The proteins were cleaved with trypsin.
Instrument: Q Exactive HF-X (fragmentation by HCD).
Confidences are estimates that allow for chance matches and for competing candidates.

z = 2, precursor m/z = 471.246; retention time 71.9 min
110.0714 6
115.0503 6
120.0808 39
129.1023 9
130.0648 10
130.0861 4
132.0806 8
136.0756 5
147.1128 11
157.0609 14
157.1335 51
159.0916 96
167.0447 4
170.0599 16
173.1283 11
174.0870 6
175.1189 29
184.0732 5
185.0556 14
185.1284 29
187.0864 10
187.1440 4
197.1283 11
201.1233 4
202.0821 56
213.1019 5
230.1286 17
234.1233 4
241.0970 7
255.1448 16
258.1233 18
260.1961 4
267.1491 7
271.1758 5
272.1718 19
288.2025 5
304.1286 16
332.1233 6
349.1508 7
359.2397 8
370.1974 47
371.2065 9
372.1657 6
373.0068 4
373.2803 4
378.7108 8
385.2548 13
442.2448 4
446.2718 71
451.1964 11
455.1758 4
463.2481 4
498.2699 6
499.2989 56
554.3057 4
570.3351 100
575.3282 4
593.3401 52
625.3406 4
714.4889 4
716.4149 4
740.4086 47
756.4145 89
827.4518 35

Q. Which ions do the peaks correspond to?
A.
175.1189 → y1 +R
288.2025 → y2 +I
359.2397 → y3 +A
446.2718 → y4 +S
593.3401 → y5 +F
740.4086 → y6 +F
202.0821 → b2 +SN
349.1508 → b3 +F
271.1758 → y2-NH3
575.3282 → y5-H2O
184.0732 → b2-H2O
185.0556 → b2-NH3
332.1233 → b3-NH3
174.0870 → a2
120.0808 → imm F

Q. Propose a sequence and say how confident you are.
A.
* SNFFSAIR (confidence 99%)

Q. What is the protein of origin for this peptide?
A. Structural maintenance of chromosomes protein (A0A0F7SUK4), residues 39 to 46.

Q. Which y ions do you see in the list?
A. y1, y2, y3, y4, y5 and y6.

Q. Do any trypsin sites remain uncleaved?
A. No, none.

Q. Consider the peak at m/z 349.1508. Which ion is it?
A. m/z 349.1508 = b3; the first 3 residues (SNF), charge 1+.